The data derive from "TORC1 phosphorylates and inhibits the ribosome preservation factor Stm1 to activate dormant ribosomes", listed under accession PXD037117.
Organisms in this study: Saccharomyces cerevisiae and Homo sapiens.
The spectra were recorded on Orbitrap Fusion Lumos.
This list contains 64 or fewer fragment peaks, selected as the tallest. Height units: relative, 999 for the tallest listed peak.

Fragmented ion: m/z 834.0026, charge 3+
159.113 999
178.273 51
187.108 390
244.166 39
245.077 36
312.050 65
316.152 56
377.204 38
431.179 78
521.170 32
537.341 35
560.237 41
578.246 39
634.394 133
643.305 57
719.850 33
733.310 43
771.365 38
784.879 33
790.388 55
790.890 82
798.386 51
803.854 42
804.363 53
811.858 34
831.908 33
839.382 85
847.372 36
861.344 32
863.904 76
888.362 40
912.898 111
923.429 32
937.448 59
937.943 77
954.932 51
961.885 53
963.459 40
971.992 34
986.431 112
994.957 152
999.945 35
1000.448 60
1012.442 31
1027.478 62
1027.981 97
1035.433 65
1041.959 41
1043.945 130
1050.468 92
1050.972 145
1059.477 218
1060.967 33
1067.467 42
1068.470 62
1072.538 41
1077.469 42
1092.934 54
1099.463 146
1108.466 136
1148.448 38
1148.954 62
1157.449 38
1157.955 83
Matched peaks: 377.204 y3+ | 643.305 y5+ | 771.365 y6+ | 888.362 y14++ | 961.885 y15++ | 1092.934 y17++ | 1157.449 y18++ | 187.108 b2+ | 316.152 b3+ | 431.179 b4+ | 578.246 b5+ | 803.854 y13-H3PO4++ | 839.382 y14-H3PO4++ | 912.898 y15-H3PO4++ | 986.431 y16-H3PO4++ | 1043.945 y17-H3PO4++ | 1148.448 y18-H2O++ | 560.237 b5-H2O+ | 1077.469 b18-H3PO4++ | 159.113 a2+ | 245.077 int. ED | 804.363 y13-H3PO4++ M+1 | 1148.954 y18-H2O++ M+1 | 1157.955 y18++ M+1
Hits:
1. SVEDFM[Oxidation]AAMQRVS[Phospho]T[Phospho]QHEKET | more likely than not, 65%
2. SVEDFMAAM[Oxidation]QRVS[Phospho]T[Phospho]QHEKET | less likely, 30%
Precursor neutral mass: 2498.986 Da